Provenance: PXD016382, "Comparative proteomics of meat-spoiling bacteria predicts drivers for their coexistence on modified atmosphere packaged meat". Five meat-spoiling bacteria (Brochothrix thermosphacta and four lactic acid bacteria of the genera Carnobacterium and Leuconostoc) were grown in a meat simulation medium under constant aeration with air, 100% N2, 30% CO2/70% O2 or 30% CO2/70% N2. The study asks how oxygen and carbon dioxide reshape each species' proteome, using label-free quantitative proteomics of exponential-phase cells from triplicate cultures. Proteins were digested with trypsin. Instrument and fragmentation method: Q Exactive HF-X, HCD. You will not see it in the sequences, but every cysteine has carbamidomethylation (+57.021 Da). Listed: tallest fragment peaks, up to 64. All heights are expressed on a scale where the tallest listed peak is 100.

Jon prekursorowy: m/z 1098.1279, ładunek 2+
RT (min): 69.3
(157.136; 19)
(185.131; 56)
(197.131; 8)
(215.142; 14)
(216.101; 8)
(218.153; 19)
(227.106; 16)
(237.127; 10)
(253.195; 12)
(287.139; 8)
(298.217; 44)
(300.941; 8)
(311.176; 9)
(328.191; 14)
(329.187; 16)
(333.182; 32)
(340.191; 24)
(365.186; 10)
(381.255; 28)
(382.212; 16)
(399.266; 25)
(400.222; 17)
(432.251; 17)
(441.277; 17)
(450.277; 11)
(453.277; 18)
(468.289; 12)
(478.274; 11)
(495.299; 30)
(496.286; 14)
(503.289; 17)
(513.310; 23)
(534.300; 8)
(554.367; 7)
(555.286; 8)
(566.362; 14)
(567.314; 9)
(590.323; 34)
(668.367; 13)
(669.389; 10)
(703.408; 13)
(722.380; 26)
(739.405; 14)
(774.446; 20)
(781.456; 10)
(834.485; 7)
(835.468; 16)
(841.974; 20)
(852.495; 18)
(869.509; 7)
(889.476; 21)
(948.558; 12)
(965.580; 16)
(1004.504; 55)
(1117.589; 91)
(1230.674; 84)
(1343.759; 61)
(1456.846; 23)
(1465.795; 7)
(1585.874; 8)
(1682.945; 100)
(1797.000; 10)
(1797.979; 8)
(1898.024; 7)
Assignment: ALITNPELLILDDALSAVDAK
ID confidence: 0.99
Alternative assignments: none
Chemical formula: C98H167N23O33 | Precursor mass error: +14.4 ppm | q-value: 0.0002 | Observed mass: 2194.241 Da | Order taken from the database: A1-L2, P6-E7, A20-K21
Identified fragments:
218.15	y2
333.18	y3
432.25	y4
503.29	y5
590.32	y6
703.41	y7
774.45	y8
889.48	y9
1004.50	y10
1117.59	y11
1230.67	y12
1343.76	y13
1456.85	y14
1682.95	y16
841.97	y16++
1797.00	y17
1898.02	y18
185.13	b2
298.22	b3
399.27	b4
513.31	b5
739.41	b7
852.50	b8
965.58	b9
381.26	b4-H2O
495.30	b5-H2O
496.29	b5-NH3
722.38	b7-NH3
834.49	b8-H2O
835.47	b8-NH3
948.56	b9-NH3
157.14	a2
197.13	int IT-H2O
215.14	int IT
216.10	int TN
227.11	int PE
311.18	int ITN-H2O
329.19	int ITN
340.19	int PEL
453.28	int PELL
566.36	int PELLI